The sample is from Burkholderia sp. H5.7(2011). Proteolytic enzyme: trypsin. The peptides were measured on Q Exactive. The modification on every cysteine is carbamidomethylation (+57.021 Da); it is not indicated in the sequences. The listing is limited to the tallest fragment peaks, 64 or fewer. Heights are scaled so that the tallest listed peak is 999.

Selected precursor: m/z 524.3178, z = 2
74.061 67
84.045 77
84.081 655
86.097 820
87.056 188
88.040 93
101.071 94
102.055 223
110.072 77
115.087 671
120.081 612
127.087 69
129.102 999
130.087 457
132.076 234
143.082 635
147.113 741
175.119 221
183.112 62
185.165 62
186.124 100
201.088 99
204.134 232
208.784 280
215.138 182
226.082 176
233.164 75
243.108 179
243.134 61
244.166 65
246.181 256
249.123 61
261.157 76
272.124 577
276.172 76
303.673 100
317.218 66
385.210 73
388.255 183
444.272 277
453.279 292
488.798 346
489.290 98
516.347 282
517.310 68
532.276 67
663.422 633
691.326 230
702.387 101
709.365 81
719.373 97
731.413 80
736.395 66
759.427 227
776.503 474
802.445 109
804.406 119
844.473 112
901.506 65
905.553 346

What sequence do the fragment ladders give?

The 2+ precursor at m/z 524.3178 corresponds to a neutral mass of 1046.621 Da.

y series from the C-terminal end, starting value H2O + H+ (19.018):
y1 147.113: +128.095 = K
y2 246.181: +99.068 = V
y3 317.218: +71.037 = A
y4 388.255: +71.037 = A
y5 516.347: +128.092 = K
y6 663.422: +147.075 = F
y7 776.503: +113.081 = L/I
y8 905.553: +129.050 = E
What is left from the last y ion to MH+: 142.08 = possibly A + A

Starting from a proton (1.007), the b series reads from the N-terminus:
b2 143.082: +142.075 = possibly A + A
b3 272.124: +129.042 = E
b4 385.210: +113.086 = L/I
b5 532.276: +147.066 = F
b7 731.413: +199.137 = a gap that fits A + K (order open)
b8 802.445: +71.032 = A
b9 901.506: +99.061 = V
Spacing between the final b ion and MH+ minus water: 128.11 = K

Partial sequence: [142.075]ELFKAAVK. Leu and Ile weigh the same, so both are written L.

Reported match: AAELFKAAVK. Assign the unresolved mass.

142.075: AA, 142.074 by calculation
Calculated mass 1046.612 Da; observed 1046.621 Da.

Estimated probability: 0.99
Fragment matches:
mz,ion
84.045,immonium E-H2O
84.081,immonium K-NH3
86.097,immonium L/I
102.055,immonium E
115.087,a2
120.081,immonium F
129.102,y1-H2O
130.087,y1-NH3
143.082,b2
147.113,y1
201.088,internal-AE
215.138,internal-EL-CO
243.134,internal-EL
246.181,y2
272.124,b3
276.172,internal-FK
317.218,y3
385.210,b4
388.255,y4
444.272,y8-H2O(2+)
453.279,y8(2+)
488.798,y9(2+)
516.347,y5
532.276,b5
663.422,y6
731.413,b7
776.503,y7
802.445,b8
901.506,b9
905.553,y8